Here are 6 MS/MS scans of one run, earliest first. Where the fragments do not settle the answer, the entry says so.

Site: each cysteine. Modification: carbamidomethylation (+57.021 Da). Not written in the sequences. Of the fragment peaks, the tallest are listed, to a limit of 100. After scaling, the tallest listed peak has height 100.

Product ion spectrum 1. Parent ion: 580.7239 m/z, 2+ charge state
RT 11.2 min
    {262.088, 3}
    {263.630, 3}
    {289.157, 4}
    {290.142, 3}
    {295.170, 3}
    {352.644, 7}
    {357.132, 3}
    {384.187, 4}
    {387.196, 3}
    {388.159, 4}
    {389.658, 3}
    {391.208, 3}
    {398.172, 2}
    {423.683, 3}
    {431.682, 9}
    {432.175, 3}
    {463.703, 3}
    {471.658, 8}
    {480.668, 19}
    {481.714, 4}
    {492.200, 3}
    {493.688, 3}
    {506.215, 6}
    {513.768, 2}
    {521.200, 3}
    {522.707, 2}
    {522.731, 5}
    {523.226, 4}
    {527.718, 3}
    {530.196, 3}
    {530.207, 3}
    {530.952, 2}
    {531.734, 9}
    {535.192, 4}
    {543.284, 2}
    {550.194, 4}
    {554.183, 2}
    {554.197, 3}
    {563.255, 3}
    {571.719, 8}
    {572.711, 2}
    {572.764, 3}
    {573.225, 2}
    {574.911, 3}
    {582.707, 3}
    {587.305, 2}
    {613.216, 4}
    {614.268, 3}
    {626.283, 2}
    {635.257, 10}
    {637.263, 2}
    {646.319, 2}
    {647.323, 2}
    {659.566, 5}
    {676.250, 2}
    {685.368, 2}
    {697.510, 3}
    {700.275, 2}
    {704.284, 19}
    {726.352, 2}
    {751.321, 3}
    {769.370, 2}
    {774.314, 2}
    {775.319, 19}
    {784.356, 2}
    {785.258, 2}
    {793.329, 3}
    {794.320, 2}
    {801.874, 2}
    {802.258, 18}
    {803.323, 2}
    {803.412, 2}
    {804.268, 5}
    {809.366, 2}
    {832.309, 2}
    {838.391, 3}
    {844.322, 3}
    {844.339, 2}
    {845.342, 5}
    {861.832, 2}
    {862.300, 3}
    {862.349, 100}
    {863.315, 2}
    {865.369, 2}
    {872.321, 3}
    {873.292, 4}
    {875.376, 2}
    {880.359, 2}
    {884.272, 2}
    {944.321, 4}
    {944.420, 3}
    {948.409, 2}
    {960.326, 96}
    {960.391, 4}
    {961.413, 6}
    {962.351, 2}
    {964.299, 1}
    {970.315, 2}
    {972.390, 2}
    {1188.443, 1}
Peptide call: TVSAS(+79.97)ESEDR
Assignment confidence: high
Peak identities: [(290.142, "y2"), (352.644, "y6-H3PO4^2"), (388.159, "y7-H3PO4^2"), (431.682, "y8-H3PO4^2"), (471.658, "y8-H2O^2"), (480.668, "y8^2"), (506.215, "y4"), (521.200, "y9-H2O^2"), (530.207, "y9^2"), (531.734, "p-H3PO4^2"), (571.719, "p-H2O^2"), (635.257, "y5"), (704.284, "y6-H3PO4"), (775.319, "y7-H3PO4"), (802.258, "y6"), (862.349, "y8-H3PO4"), (873.292, "y7"), (960.326, "y8"), (961.413, "y9-H3PO4")]

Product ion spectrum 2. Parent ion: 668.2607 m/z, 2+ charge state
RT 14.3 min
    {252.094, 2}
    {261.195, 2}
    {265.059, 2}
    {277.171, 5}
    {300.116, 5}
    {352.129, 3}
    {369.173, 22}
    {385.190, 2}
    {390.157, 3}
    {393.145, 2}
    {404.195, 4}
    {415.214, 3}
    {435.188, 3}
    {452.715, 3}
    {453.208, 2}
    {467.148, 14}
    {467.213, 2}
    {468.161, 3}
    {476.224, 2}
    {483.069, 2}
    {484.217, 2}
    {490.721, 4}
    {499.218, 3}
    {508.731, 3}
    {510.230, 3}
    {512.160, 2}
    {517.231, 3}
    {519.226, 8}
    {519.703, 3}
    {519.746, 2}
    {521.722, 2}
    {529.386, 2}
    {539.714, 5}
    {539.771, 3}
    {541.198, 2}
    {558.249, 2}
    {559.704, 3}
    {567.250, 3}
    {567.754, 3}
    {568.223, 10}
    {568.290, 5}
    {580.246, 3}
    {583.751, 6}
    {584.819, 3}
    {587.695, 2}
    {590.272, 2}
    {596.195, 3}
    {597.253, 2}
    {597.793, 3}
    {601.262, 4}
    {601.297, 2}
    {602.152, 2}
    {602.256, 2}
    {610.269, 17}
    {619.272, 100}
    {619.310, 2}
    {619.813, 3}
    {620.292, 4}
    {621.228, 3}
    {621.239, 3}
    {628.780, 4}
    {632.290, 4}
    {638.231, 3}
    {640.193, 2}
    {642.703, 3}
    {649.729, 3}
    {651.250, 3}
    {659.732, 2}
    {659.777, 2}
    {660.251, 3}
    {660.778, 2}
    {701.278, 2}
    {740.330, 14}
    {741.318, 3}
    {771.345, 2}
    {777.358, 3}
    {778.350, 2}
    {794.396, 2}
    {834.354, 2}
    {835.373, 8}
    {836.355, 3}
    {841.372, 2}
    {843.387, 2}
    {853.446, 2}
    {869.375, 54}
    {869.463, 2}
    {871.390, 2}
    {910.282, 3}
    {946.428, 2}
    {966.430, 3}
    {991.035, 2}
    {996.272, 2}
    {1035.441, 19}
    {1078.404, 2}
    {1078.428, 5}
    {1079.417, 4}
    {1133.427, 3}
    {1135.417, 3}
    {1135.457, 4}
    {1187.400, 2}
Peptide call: AEGPGRGDEPS(+79.97)PS
Assignment confidence: fairly high
Peak identities: [(265.059, "internal-PS(+79.97)"), (369.173, "y4-H3PO4"), (435.188, "b9^2"), (467.148, "y4"), (490.721, "y10-H3PO4^2"), (519.226, "y11-H3PO4^2"), (539.714, "y10^2"), (559.704, "y11-NH3^2"), (568.223, "y11^2"), (568.290, "b6"), (583.751, "y12-H3PO4^2"), (596.195, "y5"), (619.272, "p-H3PO4^2"), (740.330, "b8"), (869.375, "b9"), (966.430, "b10"), (1035.441, "b11-H3PO4"), (1078.428, "y10"), (1133.427, "b11"), (1135.457, "y11")]

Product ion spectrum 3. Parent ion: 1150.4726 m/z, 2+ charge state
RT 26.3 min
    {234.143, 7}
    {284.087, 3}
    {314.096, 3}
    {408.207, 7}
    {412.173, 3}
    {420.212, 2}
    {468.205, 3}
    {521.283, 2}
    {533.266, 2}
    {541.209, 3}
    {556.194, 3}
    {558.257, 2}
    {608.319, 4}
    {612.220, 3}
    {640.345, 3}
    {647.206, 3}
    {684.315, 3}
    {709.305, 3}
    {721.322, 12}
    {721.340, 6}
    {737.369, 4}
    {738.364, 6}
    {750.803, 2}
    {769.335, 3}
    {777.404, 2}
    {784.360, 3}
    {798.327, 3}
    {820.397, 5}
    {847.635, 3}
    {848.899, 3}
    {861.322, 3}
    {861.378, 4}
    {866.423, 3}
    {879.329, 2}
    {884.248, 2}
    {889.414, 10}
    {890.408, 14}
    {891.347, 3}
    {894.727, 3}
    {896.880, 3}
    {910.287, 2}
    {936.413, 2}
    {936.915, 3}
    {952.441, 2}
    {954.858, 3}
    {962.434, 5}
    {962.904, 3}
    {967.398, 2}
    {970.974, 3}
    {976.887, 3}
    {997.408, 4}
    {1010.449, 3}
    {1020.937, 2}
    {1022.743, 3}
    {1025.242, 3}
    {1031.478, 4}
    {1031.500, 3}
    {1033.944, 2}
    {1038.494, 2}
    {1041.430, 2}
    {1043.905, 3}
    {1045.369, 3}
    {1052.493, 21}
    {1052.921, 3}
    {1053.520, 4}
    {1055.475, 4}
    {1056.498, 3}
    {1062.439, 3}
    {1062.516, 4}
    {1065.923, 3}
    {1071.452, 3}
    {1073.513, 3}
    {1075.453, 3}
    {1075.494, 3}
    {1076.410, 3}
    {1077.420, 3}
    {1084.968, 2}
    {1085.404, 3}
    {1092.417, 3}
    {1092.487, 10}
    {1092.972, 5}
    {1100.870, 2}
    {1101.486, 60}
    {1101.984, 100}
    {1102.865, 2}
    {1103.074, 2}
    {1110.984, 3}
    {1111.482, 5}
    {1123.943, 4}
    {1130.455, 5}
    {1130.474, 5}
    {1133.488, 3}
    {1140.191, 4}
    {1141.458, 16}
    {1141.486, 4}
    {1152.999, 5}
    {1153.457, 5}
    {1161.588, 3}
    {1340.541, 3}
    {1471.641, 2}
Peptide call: YNTEGRVS(+79.97)PS(+79.97)PSQESLSSSK
Assignment confidence: medium
Not ruled out: YNTEGRVS(+79.97)PSPS(+79.97)QESLSSSK [very low]; YNTEGRVSPS(+79.97)PS(+79.97)QESLSSSK [very low]
The site of the modification is ambiguous.
Peak identities for the leading candidate: [(234.143, "y2"), (408.207, "y4"), (521.283, "y5"), (608.319, "y6"), (721.322, "b6"), (737.369, "y7"), (820.397, "b7"), (889.414, "b8-H3PO4"), (896.880, "y16^2"), (952.441, "y9"), (1031.500, "y10-H2O"), (1077.420, "b19^2"), (1101.486, "p-H3PO4^2"), (1101.984, "p-H3PO4^2 13C"), (1141.486, "p-H2O^2"), (1153.457, "b10-H3PO4")]

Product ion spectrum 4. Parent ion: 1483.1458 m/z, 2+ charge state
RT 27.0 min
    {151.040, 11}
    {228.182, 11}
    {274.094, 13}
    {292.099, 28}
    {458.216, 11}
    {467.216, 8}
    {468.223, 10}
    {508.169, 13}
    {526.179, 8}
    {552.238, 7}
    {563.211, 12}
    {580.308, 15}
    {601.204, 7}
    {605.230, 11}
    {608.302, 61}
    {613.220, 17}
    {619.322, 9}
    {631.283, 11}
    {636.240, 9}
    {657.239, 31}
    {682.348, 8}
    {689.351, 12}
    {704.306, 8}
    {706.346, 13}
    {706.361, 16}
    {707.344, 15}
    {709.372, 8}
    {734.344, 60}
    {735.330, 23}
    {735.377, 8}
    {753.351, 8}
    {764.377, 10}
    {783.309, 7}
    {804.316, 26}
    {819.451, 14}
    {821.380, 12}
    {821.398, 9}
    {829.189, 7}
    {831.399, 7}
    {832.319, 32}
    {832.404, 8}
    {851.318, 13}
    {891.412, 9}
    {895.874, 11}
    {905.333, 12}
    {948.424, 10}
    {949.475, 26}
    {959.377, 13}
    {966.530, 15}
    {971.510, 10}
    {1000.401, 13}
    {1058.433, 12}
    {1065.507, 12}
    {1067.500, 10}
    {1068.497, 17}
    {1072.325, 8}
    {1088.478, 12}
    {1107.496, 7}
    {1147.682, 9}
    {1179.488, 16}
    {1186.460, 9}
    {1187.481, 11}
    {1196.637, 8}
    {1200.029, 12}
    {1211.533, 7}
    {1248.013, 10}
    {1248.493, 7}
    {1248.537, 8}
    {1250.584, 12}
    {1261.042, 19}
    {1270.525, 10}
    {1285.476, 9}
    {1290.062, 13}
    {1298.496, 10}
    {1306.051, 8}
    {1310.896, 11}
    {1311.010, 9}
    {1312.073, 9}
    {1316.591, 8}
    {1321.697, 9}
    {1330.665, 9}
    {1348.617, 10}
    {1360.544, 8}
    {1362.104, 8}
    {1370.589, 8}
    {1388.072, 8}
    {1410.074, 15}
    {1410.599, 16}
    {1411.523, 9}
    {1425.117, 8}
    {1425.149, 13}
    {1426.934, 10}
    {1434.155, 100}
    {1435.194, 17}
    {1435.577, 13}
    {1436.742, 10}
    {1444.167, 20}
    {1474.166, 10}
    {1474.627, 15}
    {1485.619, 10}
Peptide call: ILEDHGS(+79.97)PAGEIDDEDKDKDETETVK
Assignment confidence: high
Peak identities: [(608.302, "b5"), (706.361, "y6"), (734.344, "b7-H3PO4"), (804.316, "a7"), (821.380, "y7"), (831.399, "b8-H3PO4"), (832.319, "b7"), (832.404, "b8-H3PO4 13C"), (949.475, "y8"), (1000.401, "b9"), (1088.478, "b11-H3PO4"), (1179.488, "y21^2"), (1186.460, "b11"), (1248.013, "y22^2"), (1261.042, "b23-H3PO4^2"), (1316.591, "b13-H3PO4"), (1360.544, "b24^2"), (1410.074, "b25^2"), (1434.155, "p-H3PO4^2"), (1474.627, "p-NH3^2")]

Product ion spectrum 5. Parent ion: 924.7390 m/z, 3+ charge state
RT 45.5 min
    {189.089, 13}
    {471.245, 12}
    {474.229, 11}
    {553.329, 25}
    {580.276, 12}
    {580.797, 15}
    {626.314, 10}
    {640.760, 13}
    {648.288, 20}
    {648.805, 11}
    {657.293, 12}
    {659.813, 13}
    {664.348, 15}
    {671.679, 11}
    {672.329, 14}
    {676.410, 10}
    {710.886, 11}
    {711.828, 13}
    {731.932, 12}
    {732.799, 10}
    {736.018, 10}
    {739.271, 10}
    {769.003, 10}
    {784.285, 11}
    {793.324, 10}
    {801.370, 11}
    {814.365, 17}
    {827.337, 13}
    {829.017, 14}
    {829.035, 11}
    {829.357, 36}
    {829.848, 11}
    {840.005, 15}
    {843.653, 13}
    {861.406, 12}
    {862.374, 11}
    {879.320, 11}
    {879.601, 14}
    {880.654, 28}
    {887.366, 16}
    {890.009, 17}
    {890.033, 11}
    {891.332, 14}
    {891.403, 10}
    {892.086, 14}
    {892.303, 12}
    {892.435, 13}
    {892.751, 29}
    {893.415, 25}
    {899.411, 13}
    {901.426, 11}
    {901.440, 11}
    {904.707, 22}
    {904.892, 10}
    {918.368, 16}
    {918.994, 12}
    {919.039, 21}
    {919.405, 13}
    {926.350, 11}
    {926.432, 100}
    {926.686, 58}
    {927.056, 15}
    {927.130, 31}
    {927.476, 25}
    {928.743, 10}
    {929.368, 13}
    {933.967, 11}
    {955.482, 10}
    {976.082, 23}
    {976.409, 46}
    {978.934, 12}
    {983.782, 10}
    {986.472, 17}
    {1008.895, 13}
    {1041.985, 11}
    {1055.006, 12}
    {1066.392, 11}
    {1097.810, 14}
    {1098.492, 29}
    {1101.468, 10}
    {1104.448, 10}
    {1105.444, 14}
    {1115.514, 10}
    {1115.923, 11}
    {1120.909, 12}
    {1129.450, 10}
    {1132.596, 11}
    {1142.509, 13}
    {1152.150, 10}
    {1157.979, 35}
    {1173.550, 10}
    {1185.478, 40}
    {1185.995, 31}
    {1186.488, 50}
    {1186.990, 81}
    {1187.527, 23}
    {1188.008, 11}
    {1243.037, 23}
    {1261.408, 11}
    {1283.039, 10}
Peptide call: TSVLGGGEDGIEPVS(+79.97)PPEGMTEPGHSR
Assignment confidence: low
Not ruled out: TSVLGGGEDGIEPVSPPEGMT(+79.97)EPGHSR [very low]; TSVLGGGEDGIEPVSPPEGMTEPGHS(+79.97)R [very low]
The site of the modification is ambiguous.
Peak identities for the leading candidate: [(189.089, "b2"), (829.357, "y15^2"), (892.086, "p-H3PO4^3"), (901.426, "y17-H3PO4^2"), (978.934, "y18^2"), (986.472, "b11"), (1115.514, "b12"), (1157.979, "y22^2"), (1186.488, "y23^2"), (1186.990, "y23^2 13C"), (1243.037, "y24^2")]

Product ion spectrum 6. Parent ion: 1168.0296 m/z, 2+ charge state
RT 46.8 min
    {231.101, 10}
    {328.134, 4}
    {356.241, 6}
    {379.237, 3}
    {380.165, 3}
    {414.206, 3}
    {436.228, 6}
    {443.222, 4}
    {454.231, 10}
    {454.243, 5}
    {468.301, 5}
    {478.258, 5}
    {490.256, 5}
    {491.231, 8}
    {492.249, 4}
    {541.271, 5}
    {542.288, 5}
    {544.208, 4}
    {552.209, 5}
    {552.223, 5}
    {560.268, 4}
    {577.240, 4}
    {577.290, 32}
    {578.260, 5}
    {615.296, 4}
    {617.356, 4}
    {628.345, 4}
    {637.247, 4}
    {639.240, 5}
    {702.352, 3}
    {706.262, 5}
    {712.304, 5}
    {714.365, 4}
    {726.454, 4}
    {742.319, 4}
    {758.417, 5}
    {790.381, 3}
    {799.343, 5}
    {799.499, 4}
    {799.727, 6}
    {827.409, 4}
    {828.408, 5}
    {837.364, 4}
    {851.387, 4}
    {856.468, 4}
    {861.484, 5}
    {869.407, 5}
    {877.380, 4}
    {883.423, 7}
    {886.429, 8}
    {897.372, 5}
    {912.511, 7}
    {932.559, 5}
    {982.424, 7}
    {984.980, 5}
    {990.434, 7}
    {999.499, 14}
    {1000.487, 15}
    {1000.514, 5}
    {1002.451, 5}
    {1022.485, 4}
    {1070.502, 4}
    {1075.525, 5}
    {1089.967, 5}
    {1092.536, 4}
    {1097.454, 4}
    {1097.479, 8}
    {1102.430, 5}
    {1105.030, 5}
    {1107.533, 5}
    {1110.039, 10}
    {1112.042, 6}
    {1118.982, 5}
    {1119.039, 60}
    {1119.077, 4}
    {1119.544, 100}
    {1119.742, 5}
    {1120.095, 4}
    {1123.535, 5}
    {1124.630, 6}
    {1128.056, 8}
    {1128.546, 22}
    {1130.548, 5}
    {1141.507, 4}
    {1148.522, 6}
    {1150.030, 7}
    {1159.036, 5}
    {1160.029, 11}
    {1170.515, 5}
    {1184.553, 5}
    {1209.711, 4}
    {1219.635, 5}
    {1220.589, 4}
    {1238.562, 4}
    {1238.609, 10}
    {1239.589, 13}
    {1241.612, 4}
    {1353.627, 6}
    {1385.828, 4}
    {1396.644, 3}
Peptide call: RLSDS(+79.97)PVFDAPPSPPDSLSDR
Assignment confidence: low
Not ruled out: RLS(+79.97)DSPVFDAPPSPPDSLSDR [low]
The site of the modification is ambiguous.
Peak identities for the leading candidate: [(454.243, "b4-H2O"), (490.256, "y4"), (541.271, "b5-H3PO4"), (560.268, "y5-NH3"), (577.290, "y5"), (639.240, "b5"), (742.319, "y14-NH3^2"), (869.407, "y8-NH3"), (883.423, "y17-H3PO4^2"), (886.429, "y8"), (982.424, "b8"), (999.499, "b9-H3PO4"), (1070.502, "y10"), (1089.967, "y20^2"), (1097.454, "b9"), (1119.039, "p-H3PO4^2"), (1119.544, "p-H3PO4^2 13C"), (1159.036, "p-H2O^2"), (1220.589, "y12-H2O"), (1238.609, "y12"), (1353.627, "y13")]

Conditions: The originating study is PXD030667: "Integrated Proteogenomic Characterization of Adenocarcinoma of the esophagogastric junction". The analysed material came from Homo sapiens. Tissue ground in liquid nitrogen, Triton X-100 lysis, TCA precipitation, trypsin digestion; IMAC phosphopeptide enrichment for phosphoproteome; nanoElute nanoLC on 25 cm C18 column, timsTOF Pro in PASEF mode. The proteins underwent trypsin digestion.